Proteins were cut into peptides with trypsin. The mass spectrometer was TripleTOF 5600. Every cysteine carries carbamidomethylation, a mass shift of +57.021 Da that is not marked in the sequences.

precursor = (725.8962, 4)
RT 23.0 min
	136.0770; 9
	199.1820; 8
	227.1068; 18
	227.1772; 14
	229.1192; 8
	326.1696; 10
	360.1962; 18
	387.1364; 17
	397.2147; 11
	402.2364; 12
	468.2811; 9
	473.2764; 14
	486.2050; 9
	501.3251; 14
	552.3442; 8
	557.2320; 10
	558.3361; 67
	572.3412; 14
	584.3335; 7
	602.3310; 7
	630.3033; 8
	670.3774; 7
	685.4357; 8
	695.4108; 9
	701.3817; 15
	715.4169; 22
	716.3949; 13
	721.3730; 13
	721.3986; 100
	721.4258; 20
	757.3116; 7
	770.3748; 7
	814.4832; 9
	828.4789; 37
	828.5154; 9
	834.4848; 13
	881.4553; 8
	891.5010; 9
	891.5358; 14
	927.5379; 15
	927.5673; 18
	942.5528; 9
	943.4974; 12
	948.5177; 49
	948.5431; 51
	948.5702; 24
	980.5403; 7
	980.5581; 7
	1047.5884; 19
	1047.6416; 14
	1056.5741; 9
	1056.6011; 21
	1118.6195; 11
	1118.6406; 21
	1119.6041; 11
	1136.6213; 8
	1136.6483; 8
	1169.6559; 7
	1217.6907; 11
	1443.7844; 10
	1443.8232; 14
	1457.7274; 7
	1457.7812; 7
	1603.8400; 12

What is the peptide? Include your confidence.
LLEPVYLVEIQCPEVAVGGIYGVLNR [high]

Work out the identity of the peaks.
immonium Y	136.0770
a2	199.1820
b2	227.1772
int. VE	229.1192
int. EPV	326.1696
int. CPE	387.1364
int. PVYL	473.2764
int. CPEV	486.2050
b5	552.3442
y5	558.3361
int. PVYLV	572.3412
y6	721.3986
b7	828.4789
y7	834.4848
y8	891.5010
b8	927.5673
y9	948.5177
y10	1047.5884
b9	1056.6011
y11	1118.6406
y12	1217.6907
y14	1443.7844
b12	1457.7812
y15	1603.8400

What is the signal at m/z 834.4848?
m/z 834.4848 = y7; the last 7 residues (IYGVLNR), charge 1+.